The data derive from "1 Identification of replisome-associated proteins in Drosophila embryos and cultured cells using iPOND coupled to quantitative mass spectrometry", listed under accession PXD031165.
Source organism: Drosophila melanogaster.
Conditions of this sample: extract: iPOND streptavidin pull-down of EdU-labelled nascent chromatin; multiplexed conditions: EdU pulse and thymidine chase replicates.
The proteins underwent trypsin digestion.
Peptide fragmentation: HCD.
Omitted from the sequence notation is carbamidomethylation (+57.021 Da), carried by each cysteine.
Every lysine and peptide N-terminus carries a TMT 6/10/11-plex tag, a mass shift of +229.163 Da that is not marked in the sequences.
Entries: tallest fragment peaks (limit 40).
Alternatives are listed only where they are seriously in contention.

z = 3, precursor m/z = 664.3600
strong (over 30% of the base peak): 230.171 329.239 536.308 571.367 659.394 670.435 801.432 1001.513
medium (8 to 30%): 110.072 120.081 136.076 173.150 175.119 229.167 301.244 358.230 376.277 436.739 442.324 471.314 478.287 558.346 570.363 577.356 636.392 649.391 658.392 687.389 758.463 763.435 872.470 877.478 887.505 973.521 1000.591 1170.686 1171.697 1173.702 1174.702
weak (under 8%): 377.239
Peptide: QLSENAEINNLCK, confident, 99%
Calculated mass: 1990.0559 Da
Matched intensity: 54%
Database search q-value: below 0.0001
From protein: DNA topoisomerase 2 (Top2, P15348)
Location: 480-492
Organism: Drosophila melanogaster
Measured neutral mass: 1990.058 Da
Residues whose order the peaks leave open: none
Fragment matches:
whole tag	230.171
b1	358.230
y1	376.277
b2	471.314
y2	536.308
b3	558.346
y3	649.391
a4	659.394
b4	687.389
y4	763.435
b5	801.432
b6	872.470
y5	877.478
a7	973.521
b7	1001.513